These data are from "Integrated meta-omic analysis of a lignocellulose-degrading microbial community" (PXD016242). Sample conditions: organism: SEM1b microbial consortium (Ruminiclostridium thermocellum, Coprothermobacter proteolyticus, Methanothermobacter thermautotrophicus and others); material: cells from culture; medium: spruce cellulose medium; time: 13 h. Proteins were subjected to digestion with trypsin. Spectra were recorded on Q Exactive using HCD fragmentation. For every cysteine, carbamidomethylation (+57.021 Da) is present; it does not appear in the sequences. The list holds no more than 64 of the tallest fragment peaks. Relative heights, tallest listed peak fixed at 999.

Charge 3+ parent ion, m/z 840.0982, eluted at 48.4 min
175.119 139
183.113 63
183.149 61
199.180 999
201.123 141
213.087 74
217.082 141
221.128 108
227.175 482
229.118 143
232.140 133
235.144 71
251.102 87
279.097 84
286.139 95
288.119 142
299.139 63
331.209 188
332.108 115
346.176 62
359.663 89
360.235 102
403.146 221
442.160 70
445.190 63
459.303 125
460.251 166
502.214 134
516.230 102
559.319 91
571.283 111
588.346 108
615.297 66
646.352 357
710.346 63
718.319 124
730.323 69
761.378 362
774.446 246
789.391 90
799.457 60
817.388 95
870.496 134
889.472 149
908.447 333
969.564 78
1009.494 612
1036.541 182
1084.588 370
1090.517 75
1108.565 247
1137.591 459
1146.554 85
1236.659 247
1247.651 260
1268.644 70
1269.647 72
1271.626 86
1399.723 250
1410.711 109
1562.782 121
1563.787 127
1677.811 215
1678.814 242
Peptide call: LILDTDAVDYYVTFDSVEVGRK
ID confidence: 0.99
PTMs: none
Chemical formula: C114H176N26O38
Theoretical neutral mass: 2517.2639 Da
Error: +3.5 ppm
Matched intensity: 45%
Bond coverage: 12 of 21
Source protein: Periplasmic sugar-binding protein (rbsB, B5Y8T2)
Observed mass: 2517.273 Da
Fragment assignments:
175.119 139 unassigned
183.113 63 unassigned
183.149 61 unassigned
199.180 999 a2
201.123 141 unassigned
213.087 74 unassigned
217.082 141 unassigned
221.128 108 unassigned
227.175 482 b2
229.118 143 unassigned
232.140 133 unassigned
235.144 71 unassigned
251.102 87 unassigned
279.097 84 unassigned
286.139 95 internal-DAV
288.119 142 internal-TDA
299.139 63 unassigned
331.209 188 unassigned
332.108 115 internal-DTD
346.176 62 unassigned
359.663 89 unassigned
360.235 102 y3
403.146 221 internal-DTDA
442.160 70 internal-DYY
445.190 63 internal-LDTD
459.303 125 y4
460.251 166 unassigned
502.214 134 unassigned
516.230 102 unassigned
559.319 91 unassigned
571.283 111 unassigned
588.346 108 y5
615.297 66 unassigned
646.352 357 unassigned
710.346 63 unassigned
718.319 124 unassigned
730.323 69 unassigned
761.378 362 unassigned
774.446 246 y7
789.391 90 unassigned
799.457 60 unassigned
817.388 95 unassigned
870.496 134 unassigned
889.472 149 y8
908.447 333 unassigned
969.564 78 unassigned
1009.494 612 unassigned
1036.541 182 y9
1084.588 370 unassigned
1090.517 75 unassigned
1108.565 247 unassigned
1137.591 459 y10
1146.554 85 y20++
1236.659 247 y11
1247.651 260 unassigned
1268.644 70 unassigned
1269.647 72 unassigned
1271.626 86 unassigned
1399.723 250 y12
1410.711 109 unassigned
1562.782 121 y13
1563.787 127 y13 M+1
1677.811 215 y14
1678.814 242 y14 M+1